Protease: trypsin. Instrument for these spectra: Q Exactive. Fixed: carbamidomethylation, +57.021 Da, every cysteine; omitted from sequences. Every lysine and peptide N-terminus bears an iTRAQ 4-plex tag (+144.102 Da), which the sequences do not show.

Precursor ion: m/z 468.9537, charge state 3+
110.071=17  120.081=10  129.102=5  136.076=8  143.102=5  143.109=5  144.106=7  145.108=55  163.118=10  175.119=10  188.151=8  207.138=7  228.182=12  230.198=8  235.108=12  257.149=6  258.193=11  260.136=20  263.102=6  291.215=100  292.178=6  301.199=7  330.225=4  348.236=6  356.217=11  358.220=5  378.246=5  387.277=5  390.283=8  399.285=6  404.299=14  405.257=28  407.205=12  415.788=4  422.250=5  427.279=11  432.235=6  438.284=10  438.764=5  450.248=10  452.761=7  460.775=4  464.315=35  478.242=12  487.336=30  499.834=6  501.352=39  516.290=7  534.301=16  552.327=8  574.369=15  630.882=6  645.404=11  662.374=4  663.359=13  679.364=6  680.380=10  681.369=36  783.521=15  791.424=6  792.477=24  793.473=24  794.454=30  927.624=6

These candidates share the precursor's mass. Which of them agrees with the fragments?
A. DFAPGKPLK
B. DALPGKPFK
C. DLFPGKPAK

Answer: A
How many b and y ions match? 12 for A, 3 for B and 2 for C.

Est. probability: 90%
Peak annotations:
120.08	imm F
145.11	whole tag
260.14	b1
291.22	y1
387.28	y4^2
404.30	y2
407.21	b2
415.79	y5^2
427.28	int. PGK
450.25	a3
452.76	b6^2
464.32	y6^2
478.24	b3
499.83	y7^2
501.35	y3
927.62	y6